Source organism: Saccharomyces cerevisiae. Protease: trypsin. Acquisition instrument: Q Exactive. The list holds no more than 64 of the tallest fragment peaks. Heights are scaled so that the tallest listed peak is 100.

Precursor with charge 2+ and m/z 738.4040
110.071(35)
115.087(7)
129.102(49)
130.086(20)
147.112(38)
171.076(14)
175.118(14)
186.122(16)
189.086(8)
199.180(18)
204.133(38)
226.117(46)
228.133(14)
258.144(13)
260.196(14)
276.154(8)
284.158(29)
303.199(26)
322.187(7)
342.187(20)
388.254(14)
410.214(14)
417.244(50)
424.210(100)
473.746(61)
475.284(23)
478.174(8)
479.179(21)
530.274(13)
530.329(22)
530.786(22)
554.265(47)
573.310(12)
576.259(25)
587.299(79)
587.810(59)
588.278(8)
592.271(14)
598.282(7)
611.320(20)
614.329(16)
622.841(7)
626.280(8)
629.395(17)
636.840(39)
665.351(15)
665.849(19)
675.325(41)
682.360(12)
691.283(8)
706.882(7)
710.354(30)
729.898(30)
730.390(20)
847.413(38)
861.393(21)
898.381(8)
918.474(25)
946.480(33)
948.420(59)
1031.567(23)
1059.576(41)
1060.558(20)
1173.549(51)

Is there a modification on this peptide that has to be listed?
None.

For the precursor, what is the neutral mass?
(m/z − 1.00728) × 2 = 1474.793 Da.

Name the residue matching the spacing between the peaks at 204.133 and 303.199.
Observed 99.066, residue mass 99.068, matched to valine (V).

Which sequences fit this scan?
NARPDGVHVINVGK (99%)

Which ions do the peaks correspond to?
110.071: imm H; 129.102: y1-H2O; 130.086: y1-NH3; 147.112: y1; 186.122: y2-H2O; 204.133: y2; 228.133: internal IN; 303.199: y3; 342.187: b3; 417.244: y4; 424.210: b8(2+); 473.746: b9(2+); 530.329: y5; 554.265: b5; 629.395: y6; 636.840: b12(2+); 665.351: b13(2+); 665.849: b13(2+)+i; 682.360: a7; 710.354: b7; 729.898: precursor-NH3(2+); 847.413: b8; 946.480: b9